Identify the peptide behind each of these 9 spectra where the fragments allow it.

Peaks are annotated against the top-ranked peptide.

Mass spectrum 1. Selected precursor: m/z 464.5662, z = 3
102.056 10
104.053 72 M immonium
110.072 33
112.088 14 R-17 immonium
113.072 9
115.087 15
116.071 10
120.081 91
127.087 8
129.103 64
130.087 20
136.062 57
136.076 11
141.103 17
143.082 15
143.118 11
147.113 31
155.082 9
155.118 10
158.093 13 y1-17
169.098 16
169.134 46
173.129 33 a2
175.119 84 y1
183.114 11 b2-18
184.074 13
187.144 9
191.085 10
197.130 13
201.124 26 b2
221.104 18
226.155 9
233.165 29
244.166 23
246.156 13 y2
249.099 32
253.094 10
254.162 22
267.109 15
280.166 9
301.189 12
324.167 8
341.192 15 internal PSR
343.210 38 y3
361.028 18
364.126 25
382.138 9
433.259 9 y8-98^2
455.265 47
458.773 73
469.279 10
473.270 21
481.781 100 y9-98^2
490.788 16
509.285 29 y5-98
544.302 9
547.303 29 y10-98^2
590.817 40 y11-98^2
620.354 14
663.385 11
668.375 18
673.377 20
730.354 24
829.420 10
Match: LSMPSRIPS[+79.9663]PAR (prob. 0.95)

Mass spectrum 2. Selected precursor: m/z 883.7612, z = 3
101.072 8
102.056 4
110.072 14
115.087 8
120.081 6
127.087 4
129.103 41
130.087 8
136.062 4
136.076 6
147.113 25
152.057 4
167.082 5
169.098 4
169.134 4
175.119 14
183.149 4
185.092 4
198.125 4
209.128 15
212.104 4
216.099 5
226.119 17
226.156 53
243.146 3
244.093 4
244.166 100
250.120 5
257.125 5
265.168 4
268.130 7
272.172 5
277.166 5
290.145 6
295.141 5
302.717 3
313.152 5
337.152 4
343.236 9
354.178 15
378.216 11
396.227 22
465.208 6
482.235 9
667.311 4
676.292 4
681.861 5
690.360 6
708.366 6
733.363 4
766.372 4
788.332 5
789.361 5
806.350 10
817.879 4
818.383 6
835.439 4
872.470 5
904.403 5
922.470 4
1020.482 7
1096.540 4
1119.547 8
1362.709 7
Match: unidentified

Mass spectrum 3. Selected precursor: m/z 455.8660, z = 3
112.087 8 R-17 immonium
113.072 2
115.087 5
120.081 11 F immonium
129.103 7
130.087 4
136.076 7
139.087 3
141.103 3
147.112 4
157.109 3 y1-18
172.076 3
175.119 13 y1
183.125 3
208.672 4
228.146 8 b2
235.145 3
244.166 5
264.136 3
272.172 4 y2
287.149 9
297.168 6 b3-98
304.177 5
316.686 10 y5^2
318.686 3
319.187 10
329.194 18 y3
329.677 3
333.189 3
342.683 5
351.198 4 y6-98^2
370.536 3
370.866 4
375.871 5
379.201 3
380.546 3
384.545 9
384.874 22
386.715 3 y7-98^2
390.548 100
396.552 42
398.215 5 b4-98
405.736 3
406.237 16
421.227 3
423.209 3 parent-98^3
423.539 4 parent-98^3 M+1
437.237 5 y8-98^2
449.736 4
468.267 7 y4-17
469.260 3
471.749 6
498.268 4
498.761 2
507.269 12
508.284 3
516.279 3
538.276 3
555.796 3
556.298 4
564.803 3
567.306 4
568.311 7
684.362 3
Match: RAS[+79.9663]TAS[+79.9663]FRGPR (prob. 0.95)

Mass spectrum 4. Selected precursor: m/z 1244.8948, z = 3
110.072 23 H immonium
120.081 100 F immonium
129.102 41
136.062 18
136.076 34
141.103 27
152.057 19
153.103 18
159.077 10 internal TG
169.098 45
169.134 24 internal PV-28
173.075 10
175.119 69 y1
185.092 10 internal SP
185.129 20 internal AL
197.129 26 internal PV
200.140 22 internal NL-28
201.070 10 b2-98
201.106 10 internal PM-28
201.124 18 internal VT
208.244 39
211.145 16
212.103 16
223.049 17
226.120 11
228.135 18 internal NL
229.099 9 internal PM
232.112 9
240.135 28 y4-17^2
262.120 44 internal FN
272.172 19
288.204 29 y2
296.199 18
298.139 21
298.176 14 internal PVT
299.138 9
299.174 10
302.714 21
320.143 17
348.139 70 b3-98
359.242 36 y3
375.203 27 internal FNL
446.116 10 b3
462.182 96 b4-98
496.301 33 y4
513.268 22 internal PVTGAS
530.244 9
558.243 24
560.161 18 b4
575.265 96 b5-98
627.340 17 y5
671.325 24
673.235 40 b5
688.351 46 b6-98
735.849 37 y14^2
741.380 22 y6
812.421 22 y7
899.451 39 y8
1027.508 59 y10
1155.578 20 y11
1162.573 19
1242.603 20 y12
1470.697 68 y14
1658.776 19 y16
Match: S[+79.9663]MFNLLC[+57.0215]VSETAQSPVTGASTPMSQGASANMHALR via the M+1 peak (prob. 0.98)

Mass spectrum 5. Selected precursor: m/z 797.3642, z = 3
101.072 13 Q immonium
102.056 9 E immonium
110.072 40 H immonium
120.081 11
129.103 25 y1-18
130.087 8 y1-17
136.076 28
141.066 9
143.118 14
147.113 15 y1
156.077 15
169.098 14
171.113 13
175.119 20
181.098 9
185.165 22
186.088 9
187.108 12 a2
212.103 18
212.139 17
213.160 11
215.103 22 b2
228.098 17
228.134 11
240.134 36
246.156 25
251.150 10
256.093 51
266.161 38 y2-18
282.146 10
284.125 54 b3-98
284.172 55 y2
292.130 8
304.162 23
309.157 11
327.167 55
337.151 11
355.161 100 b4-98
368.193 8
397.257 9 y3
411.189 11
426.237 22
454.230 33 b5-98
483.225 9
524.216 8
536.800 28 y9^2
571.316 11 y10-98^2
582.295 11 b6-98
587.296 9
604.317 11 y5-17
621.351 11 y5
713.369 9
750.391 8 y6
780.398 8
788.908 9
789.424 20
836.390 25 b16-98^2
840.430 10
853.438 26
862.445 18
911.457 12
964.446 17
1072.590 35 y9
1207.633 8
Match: VDS[+79.9663]AVQGLEATS[+79.9663]PPKESHIHK (prob. 0.85) or VDSAVQGLEAT[+79.9663]S[+79.9663]PPKESHIHK (prob. 0.10)

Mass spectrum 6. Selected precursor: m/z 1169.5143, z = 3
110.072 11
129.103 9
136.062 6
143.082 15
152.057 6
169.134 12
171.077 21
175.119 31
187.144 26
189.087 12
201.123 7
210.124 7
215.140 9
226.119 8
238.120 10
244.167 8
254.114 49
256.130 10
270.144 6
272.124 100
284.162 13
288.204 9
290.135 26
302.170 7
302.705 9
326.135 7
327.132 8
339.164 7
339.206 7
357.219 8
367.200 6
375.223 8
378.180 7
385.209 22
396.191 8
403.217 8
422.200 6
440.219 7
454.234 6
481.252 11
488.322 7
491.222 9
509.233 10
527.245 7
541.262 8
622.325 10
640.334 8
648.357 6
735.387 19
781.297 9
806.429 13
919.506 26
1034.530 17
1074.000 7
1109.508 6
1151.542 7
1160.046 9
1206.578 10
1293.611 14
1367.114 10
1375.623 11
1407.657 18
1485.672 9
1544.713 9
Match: unknown

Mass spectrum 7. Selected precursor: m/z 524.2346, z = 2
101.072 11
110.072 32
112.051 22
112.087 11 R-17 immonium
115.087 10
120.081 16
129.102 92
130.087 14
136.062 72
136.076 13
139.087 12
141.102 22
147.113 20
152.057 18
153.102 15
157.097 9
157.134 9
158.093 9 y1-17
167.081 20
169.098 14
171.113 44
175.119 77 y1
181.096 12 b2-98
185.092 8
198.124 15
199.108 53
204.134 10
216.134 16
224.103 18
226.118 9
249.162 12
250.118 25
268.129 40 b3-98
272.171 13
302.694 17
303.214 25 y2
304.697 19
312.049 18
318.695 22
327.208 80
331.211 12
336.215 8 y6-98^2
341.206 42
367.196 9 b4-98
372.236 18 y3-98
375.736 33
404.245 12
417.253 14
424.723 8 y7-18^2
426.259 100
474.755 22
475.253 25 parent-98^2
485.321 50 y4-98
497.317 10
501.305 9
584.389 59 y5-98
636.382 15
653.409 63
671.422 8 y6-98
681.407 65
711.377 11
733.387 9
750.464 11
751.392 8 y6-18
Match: T[+79.9663]PSVLS[+79.9663]KR (prob. 0.55) or TPS[+79.9663]VLS[+79.9663]KR (prob. 0.45)

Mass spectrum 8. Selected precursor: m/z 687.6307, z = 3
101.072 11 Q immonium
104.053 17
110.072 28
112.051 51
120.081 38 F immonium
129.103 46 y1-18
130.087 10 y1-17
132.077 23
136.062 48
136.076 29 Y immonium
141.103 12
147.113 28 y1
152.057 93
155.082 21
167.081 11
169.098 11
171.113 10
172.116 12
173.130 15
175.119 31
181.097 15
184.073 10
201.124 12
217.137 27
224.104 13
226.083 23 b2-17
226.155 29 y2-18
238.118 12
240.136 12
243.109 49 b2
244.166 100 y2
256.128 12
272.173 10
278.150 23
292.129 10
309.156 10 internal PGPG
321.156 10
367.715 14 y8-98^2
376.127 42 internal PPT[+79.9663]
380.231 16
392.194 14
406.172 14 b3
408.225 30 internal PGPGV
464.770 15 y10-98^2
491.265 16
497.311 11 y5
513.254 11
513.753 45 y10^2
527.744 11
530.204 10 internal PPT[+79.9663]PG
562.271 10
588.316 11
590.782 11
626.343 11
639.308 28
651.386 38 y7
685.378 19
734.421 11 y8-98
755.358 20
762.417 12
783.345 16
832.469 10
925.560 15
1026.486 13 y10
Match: NQYTFDS[+79.9663]VPPT[+79.9663]PGPGVPK (prob. 0.80) or NQYT[+79.9663]FDSVPPT[+79.9663]PGPGVPK (prob. 0.20)

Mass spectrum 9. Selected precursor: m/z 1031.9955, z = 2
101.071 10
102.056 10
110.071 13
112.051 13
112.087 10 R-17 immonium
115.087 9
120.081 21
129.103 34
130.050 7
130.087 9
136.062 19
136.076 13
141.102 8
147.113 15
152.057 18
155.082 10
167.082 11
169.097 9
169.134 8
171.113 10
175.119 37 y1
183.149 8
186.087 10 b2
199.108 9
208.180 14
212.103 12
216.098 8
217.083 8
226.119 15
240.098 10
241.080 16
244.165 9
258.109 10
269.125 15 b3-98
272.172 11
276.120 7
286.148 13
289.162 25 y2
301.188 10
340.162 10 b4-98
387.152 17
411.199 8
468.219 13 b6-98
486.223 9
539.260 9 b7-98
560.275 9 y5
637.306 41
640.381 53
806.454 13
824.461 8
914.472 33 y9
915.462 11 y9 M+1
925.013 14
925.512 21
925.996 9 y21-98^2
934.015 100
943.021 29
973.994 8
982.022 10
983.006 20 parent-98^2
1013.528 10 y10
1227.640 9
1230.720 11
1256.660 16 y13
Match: NAT[+79.9663]AGAAGIGSVVPSAVGVDNR (prob. 0.85) or NATAGAAGIGS[+79.9663]VVPSAVGVDNR (prob. 0.10)

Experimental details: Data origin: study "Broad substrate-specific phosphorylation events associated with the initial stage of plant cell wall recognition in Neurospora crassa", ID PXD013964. Sample: Neurospora crassa. Acquisition instrument: Q Exactive.